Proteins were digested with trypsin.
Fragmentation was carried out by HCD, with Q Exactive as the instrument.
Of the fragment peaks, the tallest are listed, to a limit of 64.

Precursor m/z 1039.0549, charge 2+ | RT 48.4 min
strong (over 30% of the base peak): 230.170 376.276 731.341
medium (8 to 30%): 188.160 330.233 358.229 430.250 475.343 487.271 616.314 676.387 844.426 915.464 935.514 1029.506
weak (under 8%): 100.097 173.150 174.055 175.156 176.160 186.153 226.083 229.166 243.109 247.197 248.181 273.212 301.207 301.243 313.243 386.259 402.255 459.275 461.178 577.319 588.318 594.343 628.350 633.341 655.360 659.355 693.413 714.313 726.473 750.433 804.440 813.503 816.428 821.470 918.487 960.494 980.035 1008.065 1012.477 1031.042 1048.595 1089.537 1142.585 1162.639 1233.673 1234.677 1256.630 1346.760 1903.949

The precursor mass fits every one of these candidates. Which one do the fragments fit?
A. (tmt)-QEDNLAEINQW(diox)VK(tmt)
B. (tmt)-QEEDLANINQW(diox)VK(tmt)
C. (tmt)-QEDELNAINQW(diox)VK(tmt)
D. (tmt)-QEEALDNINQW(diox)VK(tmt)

Option B. Matched b and y ions stand at 11 for A, 18 for B, 15 for C and 14 for D.

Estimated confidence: 90%
Assigned peaks:
tag ion 230.170
internal NQ 243.109
a1 330.233
b1 358.229
y1 376.276
a2 459.275
internal NQW(diox) 461.178
y2 475.343
b2 487.271
a3 588.318
b3 616.314
y3-NH3 676.387
y3 693.413
b4-NH3 714.313
b4 731.341
y4-NH3 804.440
a5 816.428
y4 821.470
b5 844.426
b6 915.464
y5-NH3 918.487
y5 935.514
b7-NH3 1012.477
b7 1029.506
y6 1048.595
b8 1142.585
y7 1162.639
y8 1233.673
y8 M+1 1234.677
b9 1256.630
y9 1346.760